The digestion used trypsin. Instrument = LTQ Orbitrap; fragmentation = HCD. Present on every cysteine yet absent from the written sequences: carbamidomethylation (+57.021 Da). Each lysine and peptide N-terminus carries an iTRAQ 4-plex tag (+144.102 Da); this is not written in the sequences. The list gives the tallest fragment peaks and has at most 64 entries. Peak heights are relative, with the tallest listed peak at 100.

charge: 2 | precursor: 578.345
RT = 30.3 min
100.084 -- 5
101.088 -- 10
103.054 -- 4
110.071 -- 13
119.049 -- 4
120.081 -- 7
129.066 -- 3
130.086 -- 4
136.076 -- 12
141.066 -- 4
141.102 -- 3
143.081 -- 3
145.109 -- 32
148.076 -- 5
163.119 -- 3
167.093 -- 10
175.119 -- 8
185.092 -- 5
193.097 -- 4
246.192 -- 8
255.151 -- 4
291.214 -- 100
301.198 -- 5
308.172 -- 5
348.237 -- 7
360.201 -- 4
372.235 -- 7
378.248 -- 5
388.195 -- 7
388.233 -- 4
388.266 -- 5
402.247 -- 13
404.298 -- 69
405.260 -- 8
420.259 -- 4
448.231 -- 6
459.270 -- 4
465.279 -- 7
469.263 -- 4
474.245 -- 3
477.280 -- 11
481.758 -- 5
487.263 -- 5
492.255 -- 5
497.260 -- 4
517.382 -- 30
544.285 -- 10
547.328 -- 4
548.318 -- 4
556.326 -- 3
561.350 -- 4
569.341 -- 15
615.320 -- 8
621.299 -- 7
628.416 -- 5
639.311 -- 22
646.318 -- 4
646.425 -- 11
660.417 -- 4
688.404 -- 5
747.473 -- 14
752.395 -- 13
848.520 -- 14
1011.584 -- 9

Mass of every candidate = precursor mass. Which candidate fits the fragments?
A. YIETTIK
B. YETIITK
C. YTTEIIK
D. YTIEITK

Answer: C

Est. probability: 99%
Peak assignments:
136.08: imm. Y
145.11: tag ion
291.21: y1
308.17: b1
404.30: y2
492.26: b3-H2O
517.38: y3
569.34: parent-H2O++
621.30: b4-H2O
628.42: y4-H2O
639.31: b4
646.43: y4
747.47: y5
752.40: b5
848.52: y6